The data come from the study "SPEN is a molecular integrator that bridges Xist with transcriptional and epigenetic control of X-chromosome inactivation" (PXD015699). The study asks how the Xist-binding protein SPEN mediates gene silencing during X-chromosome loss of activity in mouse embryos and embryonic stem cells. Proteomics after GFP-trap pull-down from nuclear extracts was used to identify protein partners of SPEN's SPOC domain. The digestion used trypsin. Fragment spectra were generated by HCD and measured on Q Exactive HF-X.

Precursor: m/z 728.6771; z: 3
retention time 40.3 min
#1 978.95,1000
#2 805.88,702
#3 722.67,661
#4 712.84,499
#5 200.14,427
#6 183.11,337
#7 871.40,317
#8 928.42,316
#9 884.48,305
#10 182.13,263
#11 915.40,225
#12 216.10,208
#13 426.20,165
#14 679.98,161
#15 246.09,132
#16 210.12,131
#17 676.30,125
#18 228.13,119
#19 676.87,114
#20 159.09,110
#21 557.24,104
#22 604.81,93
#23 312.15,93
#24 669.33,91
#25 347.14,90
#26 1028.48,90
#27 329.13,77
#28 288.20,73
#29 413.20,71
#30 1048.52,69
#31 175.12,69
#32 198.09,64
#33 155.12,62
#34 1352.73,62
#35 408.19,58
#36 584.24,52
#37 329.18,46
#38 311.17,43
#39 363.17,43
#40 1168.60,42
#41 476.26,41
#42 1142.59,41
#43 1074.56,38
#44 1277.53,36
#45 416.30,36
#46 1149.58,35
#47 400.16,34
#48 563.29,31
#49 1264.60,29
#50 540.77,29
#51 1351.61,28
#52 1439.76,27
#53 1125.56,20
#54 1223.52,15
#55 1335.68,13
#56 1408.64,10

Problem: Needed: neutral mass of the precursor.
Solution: That works out to 2183.009 Da: (m/z − 1.00728) × 3.

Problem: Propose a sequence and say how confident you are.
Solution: QVTNMWSEQERDTFREK
Probability: 99%

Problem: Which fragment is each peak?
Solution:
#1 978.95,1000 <y(15)(2+)>
#2 805.88,702 <y(12)(2+)>
#3 722.67,661 <precursor-H2O(3+)>
#4 712.84,499 <y(11)(2+)>
#5 200.14,427 <a(2)>
#6 183.11,337 <?>
#7 871.40,317 <y(13)(2+)>
#8 928.42,316 <y(14)(2+)>
#9 884.48,305 <?>
#10 182.13,263 <?>
#11 915.40,225 <?>
#12 216.10,208 <int TN>
#13 426.20,165 <b(4)-NH3>
#14 679.98,161 <?>
#15 246.09,132 <int NM>
#16 210.12,131 <b(2)-H2O>
#17 676.30,125 <?>
#18 228.13,119 <b(2)>
#19 676.87,114 <?>
#20 159.09,110 <immonium W>
#21 557.24,104 <b(5)-NH3>
#22 604.81,93 <y(9)(2+)>
#23 312.15,93 <b(3)-NH3>
#24 669.33,91 <y(10)(2+)>
#25 347.14,90 <int TNM>
#26 1028.48,90 <y(16)(2+)>
#27 329.13,77 <int TNM-H2O>
#28 288.20,73 <?>
#29 413.20,71 <?>
#30 1048.52,69 <?>
#31 175.12,69 <?>
#32 198.09,64 <int TN-H2O>
#33 155.12,62 <?>
#34 1352.73,62 <?>
#35 408.19,58 <?>
#36 584.24,52 <?>
#37 329.18,46 <b(3)>
#38 311.17,43 <b(3)-H2O>
#39 363.17,43 <?>
#40 1168.60,42 <?>
#41 476.26,41 <y(7)(2+)>
#42 1142.59,41 <?>
#43 1074.56,38 <?>
#44 1277.53,36 <?>
#45 416.30,36 <?>
#46 1149.58,35 <?>
#47 400.16,34 <?>
#48 563.29,31 <?>
#49 1264.60,29 <?>
#50 540.77,29 <?>
#51 1351.61,28 <?>
#52 1439.76,27 <?>
#53 1125.56,20 <?>
#54 1223.52,15 <?>
#55 1335.68,13 <?>
#56 1408.64,10 <?>
Apparently also in the isolation window: KDNGEFSHHDLAPSLDTGTTEEDRLK, charge 4, m/z 728.85; its peaks: y(3) at 416.30, b(8) at 915.40, y(9) at 1048.52, y(10) at 1149.58, y(11) at 1264.60